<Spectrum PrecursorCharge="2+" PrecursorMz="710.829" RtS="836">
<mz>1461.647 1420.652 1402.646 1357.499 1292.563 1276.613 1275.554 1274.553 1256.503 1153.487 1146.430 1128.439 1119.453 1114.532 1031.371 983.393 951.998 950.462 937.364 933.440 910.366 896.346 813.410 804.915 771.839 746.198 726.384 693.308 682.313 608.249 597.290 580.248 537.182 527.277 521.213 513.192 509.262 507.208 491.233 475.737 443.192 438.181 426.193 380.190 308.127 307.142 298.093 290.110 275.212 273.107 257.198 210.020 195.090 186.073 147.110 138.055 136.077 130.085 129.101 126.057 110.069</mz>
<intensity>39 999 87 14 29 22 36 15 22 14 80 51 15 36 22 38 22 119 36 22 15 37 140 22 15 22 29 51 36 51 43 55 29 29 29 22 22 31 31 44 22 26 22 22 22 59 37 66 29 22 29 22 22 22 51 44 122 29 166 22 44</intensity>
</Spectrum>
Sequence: GSYYHSSNSYKK [0.99]
PTMs: none
Chemical formula: C63H89N17O21
Calculated mass: 1419.6419 Da
Share of listed intensity explained: 68%
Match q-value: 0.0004
Stretches of unproven order: S7-N8
Peak identities: Imm-H at 110.069; y_1-H2O+ at 129.101; y_1-NH3+ at 130.085; Imm-Y at 136.077; y_1+ at 147.110; y_2-H2O+ at 257.198; y_2+ at 275.212; b_3-H2O+ at 290.110; b_3+ at 308.127; y_8++ at 475.737; a_5+ at 580.248; b_5+ at 608.249; y_11++ at 682.313; y_6+ at 726.384; y_7+ at 813.410; b_8+ at 896.346; y_8-NH3+ at 933.440; y_8+ at 950.462; b_9+ at 983.393; b_10-H2O+ at 1128.439; b_10+ at 1146.430; b_11+ at 1274.553; y_10+ at 1276.613; precursor+ at 1420.652

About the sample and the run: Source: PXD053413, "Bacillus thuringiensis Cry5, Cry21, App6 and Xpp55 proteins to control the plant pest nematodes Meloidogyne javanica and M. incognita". The sample derives from Bacillus thuringiensis. The peptides result from digestion with trypsin. Data were collected on TripleTOF 6600.